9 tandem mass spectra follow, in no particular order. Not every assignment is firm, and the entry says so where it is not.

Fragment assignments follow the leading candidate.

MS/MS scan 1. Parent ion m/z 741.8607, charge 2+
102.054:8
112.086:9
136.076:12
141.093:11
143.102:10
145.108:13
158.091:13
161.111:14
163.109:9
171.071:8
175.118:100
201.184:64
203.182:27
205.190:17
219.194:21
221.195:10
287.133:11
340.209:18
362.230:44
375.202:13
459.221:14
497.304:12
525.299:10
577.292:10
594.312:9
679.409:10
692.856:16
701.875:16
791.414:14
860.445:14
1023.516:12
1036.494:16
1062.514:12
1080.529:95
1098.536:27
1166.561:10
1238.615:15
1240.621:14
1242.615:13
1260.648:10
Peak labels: y1 (175.118) | y3 (375.202) | y5 (577.292) | y7 (791.414) | b1 (362.230) | b2 (525.299) | y1-NH3 (158.091) | y2-NH3 (287.133) | y4-NH3 (459.221) | y8-H3PO4 (860.445) | y9-H3PO4 (1023.516) | b3-H3PO4 (594.312) | a2 (497.304) | Imm-E (102.054) | Imm-R-NH3 (112.086) | Imm-Y (136.076)
Match: [+304.2054]-GYS[+79.9663]LTTTAER, 95%
Error: -0.1 ppm
Backbone bonds with an ion: 6 of 9

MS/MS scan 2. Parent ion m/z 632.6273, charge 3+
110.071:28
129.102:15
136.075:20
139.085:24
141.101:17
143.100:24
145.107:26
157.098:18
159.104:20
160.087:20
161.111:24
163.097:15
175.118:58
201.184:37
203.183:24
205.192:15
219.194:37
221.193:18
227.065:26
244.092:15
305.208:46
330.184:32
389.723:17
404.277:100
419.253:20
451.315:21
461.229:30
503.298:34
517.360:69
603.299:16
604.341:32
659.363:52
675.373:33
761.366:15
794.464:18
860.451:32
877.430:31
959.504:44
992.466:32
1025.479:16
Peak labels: y1 (175.118) | y4 (503.298) | y5 (604.341) | y6 (675.373) | y8 (877.430) | y9 (992.466) | b2-H3PO4 (227.065) | b3-H3PO4 (659.363) | b3-H3PO4^2 (330.184) | b5-H3PO4^2 (461.229)
Match: [+42.0106]-S[+79.9663]DK[+304.2054]FDSDATTLNR, 99%
Error: -0.8 ppm
Backbone bonds with an ion: 6 of 12
From protein: Fructose-1,6-bisphosphatase, cytosolic (FBP, B7GAR0)
Position in protein: 2-14
Taxon: Phaeodactylum tricornutum

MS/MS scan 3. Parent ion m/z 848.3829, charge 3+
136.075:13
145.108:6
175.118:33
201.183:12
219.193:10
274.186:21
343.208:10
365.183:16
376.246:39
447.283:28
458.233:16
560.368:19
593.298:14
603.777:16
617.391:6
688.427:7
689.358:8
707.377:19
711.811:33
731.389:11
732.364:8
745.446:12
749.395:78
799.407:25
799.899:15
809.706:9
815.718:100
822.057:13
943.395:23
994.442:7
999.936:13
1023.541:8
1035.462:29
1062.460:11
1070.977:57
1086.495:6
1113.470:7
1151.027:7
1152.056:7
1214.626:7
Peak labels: y1 (175.118) | y2 (274.186) | b1 (376.246) | b2 (447.283) | b3 (560.368) | b4 (617.391) | b5 (688.427) | b6 (745.446) | b8 (1023.541) | y3-H3PO4 (343.208) | y4-H3PO4 (458.233) | y6-H3PO4^2 (365.183) | y10-H3PO4^2 (603.777) | y12-H3PO4^2 (711.811) | y17-H3PO4^2 (943.395) | y18-H3PO4^2 (999.936) | y19-H3PO4^2 (1035.462) | b18-H3PO4^2 (1086.495) | parent-H3PO4^3 (815.718) | Imm-Y (136.075)
Match: [+304.2054]-AALGAGYDSEAQYDRDDS[+79.9663]VR, 99%
Error: -0.4 ppm
Backbone bonds with an ion: 9 of 19
From protein: PDZ domain-containing protein (PHATRDRAFT_47657, B7G4F8)
Position in protein: 476-495
Taxon: Phaeodactylum tricornutum

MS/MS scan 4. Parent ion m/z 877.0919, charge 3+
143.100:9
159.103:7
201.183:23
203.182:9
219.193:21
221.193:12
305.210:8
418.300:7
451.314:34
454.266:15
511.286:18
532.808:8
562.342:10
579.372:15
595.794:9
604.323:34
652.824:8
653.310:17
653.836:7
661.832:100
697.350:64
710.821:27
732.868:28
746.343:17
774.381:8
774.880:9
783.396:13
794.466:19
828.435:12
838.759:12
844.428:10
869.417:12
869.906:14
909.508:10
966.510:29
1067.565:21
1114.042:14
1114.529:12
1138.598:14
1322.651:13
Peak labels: y1 (451.314) | y2 (579.372) | y4 (794.466) | y5 (909.508) | y6 (966.510) | y7 (1067.565) | y8 (1138.598) | b1 (418.300) | b7^2 (595.794) | b8^2 (653.310) | b9^2 (710.821) | b10^2 (746.343) | y2-NH3 (562.342) | y10-H2O^2 (653.836) | b5-H3PO4^2 (454.266) | b6-H3PO4^2 (511.286) | b8-H3PO4^2 (604.323) | b9-H3PO4 (1322.651) | b9-H3PO4^2 (661.832) | b10-H3PO4^2 (697.350) | b11-H3PO4^2 (732.868) | b12-H3PO4^2 (783.396) | b14-H3PO4^2 (869.417) | parent-H3PO4^3 (844.428) | tag ion (305.210)
Match: [+304.2054]-LRTYS[+79.9663]NADDAATGDSQQK[+304.2054], 85% / [+304.2054]-LRT[+79.9663]YSNADDAATGDSQQK[+304.2054], 10%
Error: -3.9 ppm
Backbone bonds with an ion: 11 of 17
From protein: RNA helicase (PTTT1_LOCUS30319, A0A8J9S9X0)
Position in protein: 72-89
Taxon: Phaeodactylum tricornutum

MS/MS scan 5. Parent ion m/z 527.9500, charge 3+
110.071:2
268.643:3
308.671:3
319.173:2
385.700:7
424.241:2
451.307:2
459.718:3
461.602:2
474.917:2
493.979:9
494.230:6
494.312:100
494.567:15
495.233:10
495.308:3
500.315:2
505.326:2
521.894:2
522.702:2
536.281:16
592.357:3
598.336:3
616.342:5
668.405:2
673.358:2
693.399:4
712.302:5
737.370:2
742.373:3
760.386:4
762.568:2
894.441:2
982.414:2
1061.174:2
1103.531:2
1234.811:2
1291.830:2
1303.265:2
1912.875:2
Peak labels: y3 (319.173) | y6 (616.342) | y6^2 (308.671) | y7 (673.358) | y8 (760.386) | b2 (505.326) | b3 (592.357) | b4 (693.399) | y6-H2O (598.336) | y8-H2O (742.373)
Match: [+304.2054]-SISTESGPTVSGR, 90%
Error: -2.0 ppm
Backbone bonds with an ion: 7 of 12
From protein: CHORD domain-containing protein (PTTT1_LOCUS38897, A0A8J9TTU7)
Position in protein: 65-77
Taxon: Phaeodactylum tricornutum

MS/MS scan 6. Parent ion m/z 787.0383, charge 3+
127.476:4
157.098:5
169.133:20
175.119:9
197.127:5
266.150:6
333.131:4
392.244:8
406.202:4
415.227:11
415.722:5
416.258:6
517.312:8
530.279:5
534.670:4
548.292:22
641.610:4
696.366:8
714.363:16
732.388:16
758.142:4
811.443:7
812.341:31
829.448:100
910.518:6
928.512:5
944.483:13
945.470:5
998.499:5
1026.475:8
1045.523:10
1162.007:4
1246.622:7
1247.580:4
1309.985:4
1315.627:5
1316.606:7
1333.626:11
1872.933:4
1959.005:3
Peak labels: y1 (175.119) | y3 (416.258) | y4 (517.312) | y6 (732.388) | y7 (829.448) | y7^2 (415.227) | y8 (944.483) | y9 (1045.523) | y11 (1246.622) | y12 (1333.626) | b1 (392.244) | b7 (1026.475) | y7-H2O (811.443) | y12-H2O (1315.627) | y12-NH3 (1316.606) | b3-H3PO4 (548.292) | b5-H2O (812.341) | b7-H3PO4 (928.512) | internal PV-CO (169.133) | internal PV (197.127)
Match: [+304.2054]-SSS[+79.9663]PSPVSSNTDPSQTQLR, 75% / [+304.2054]-SS[+79.9663]SPSPVSSNTDPSQTQLR, 15% / [+304.2054]-SSSPS[+79.9663]PVSSNTDPSQTQLR, 5%
From protein: Uncharacterized protein (PTTT1_LOCUS41347, A0A8J9SFQ8)
Position in protein: 32-50
Taxon: Phaeodactylum tricornutum

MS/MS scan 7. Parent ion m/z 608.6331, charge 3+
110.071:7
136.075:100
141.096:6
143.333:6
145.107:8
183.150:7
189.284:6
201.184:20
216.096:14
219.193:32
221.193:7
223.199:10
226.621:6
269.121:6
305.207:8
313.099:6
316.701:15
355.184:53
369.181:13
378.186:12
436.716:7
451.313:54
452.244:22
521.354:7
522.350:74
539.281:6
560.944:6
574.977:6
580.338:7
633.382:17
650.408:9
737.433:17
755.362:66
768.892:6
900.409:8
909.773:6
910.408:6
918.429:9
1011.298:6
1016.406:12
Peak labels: y1 (451.313) | y2 (522.350) | y3 (650.408) | y4 (737.433) | b1 (452.244) | b2 (539.281) | b5 (1016.406) | y3-NH3 (633.382) | b4-H3PO4 (755.362) | b5-H3PO4 (918.429) | internal SQ (216.096) | Imm-Y (136.075)
Match: [+304.2054]-M[+15.9949]SS[+79.9663]FYASQAK[+304.2054], 90% / [+304.2054]-M[+15.9949]S[+79.9663]SFYASQAK[+304.2054], 10%
Error: -0.6 ppm
Backbone bonds with an ion: 7 of 9
From protein: Uncharacterized protein (PTTT1_LOCUS3118, A0A8J9TDB0)
Position in protein: 556-565
Taxon: Phaeodactylum tricornutum

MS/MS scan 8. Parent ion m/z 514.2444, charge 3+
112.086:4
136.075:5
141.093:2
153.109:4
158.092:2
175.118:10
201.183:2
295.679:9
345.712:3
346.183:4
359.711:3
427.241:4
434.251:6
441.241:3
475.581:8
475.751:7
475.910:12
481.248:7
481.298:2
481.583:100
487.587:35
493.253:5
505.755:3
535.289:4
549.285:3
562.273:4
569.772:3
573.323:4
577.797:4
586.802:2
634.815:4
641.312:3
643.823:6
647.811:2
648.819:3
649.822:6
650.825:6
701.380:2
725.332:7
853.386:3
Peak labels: y1 (175.118) | y3 (346.183) | y4 (493.253) | b1 (434.251) | b2^2 (295.679) | b3^2 (359.711) | b4^2 (441.241) | y1-NH3 (158.092) | y5-H3PO4 (562.273) | y6-H3PO4 (725.332) | y7-H3PO4 (853.386) | b2-NH3 (573.323) | b3-NH3 (701.380) | b5-H3PO4^2 (475.751) | b6-H3PO4^2 (549.285) | b7-H3PO4^2 (577.797) | b8-H3PO4^2 (634.815) | parent-H3PO4^3 (481.583) | Imm-R-NH3 (112.086) | Imm-Y (136.075)
Match: [+304.2054]-ERQYS[+79.9663]FGNR, 99%
Error: -1.6 ppm
Backbone bonds with an ion: 7 of 8
From protein: Uncharacterized protein (PHATRDRAFT_50128, B7GD21)
Position in protein: 104-112
Taxon: Phaeodactylum tricornutum

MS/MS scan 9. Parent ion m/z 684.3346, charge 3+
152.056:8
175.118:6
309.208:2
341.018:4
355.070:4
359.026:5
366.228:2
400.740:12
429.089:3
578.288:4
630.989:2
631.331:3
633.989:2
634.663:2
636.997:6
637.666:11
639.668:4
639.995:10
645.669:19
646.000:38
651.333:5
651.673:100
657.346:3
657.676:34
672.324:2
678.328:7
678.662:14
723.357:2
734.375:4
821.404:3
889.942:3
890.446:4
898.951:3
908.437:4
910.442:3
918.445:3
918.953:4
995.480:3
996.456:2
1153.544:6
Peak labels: y1 (175.118) | y5 (578.288) | y7 (734.375) | y8 (821.404) | y9 (908.437) | y10 (995.480) | y12 (1153.544) | b2^2 (309.208) | b3^2 (366.228) | y9-H2O (890.446) | b4-H3PO4^2 (400.740) | b15-H3PO4^2 (889.942) | parent-H3PO4^3 (651.673) | parent-H2O^3 (678.328) | parent-NH3^3 (678.662)
Match: [+304.2054]-RRNS[+79.9663]GTSSSGVTTSNR, 98%
Error: -1.9 ppm
Backbone bonds with an ion: 9 of 15
From protein: Two-pore calcium channel (PHATRDRAFT_bd1654, B7S417)
Position in protein: 6-21
Taxon: Phaeodactylum tricornutum

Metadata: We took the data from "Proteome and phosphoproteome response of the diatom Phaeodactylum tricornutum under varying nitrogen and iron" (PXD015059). The sample is from Phaeodactylum tricornutum. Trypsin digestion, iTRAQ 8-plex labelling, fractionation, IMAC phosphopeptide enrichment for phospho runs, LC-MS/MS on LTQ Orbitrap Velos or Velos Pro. The peptides result from digestion with trypsin. Spectrometer: LTQ Orbitrap Velos.